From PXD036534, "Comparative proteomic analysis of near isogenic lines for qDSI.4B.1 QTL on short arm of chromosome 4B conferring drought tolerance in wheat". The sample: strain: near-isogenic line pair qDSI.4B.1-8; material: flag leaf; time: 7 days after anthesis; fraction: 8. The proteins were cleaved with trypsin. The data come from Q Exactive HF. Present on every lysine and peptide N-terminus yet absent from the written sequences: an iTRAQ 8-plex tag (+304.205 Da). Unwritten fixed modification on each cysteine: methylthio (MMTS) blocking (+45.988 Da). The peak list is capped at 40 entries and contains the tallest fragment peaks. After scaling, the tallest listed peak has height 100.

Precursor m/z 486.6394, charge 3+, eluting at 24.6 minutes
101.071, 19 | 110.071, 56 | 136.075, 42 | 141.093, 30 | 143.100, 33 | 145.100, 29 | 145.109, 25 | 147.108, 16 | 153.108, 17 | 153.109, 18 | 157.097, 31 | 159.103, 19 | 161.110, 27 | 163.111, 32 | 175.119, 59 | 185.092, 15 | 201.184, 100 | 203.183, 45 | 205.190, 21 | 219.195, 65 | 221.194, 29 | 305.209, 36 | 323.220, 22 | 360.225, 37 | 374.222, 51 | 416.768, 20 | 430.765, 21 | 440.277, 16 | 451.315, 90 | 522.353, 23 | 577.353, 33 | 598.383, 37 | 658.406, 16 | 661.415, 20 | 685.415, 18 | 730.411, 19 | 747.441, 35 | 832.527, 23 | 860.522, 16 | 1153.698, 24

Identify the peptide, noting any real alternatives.
RASQIFK
Match confidence: fairly high, 95%

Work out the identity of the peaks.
{"y1": 451.315, "y2": 598.383, "b4": 747.441, "b4(2+)": 374.222, "b5": 860.522, "b5(2+)": 430.765, "b4-NH3": 730.411, "a5": 832.527, "immonium Q": 101.071, "intact tag": 305.209}